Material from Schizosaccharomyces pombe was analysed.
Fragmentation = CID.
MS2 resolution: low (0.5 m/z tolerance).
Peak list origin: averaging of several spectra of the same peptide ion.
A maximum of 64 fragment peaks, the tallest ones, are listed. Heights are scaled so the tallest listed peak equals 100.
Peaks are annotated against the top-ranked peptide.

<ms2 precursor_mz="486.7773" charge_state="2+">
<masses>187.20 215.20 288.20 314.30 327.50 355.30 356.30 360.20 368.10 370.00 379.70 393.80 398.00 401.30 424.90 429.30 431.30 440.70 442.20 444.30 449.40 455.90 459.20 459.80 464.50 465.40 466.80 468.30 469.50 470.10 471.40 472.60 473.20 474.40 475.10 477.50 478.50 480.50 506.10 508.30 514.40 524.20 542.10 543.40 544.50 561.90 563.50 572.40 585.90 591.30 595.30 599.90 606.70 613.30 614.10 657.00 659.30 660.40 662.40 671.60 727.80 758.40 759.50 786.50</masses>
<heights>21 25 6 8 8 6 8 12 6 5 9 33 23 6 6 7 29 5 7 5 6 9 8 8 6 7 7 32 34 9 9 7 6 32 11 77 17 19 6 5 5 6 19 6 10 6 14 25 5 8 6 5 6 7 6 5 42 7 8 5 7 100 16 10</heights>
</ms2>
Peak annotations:
360.20  y3
431.30  y4
544.50  y5
659.30  y6
758.40  y7
379.70  y7++
215.20  b2
314.30  b3
429.30  b4
542.10  b5
613.30  b6
595.30  b6-H2O
187.20  a2
477.50  p-H2O++
660.40  y6 isotope
759.50  y7 isotope
Peptide candidates:
1. TLVDIANAR 0.99
PTMs: none | Chemical formula: C41H73N13O14 | Monoisotopic mass: 971.5400 Da | Intensity explained: 45% | Protein match: Uncharacterized oxidoreductase C8E4.04 (SPBC8E4.04, O42888) | Position in protein: 236-244 | Taxon: Schizosaccharomyces pombe | Residues the ladder does not order: T1-L2, N7-R9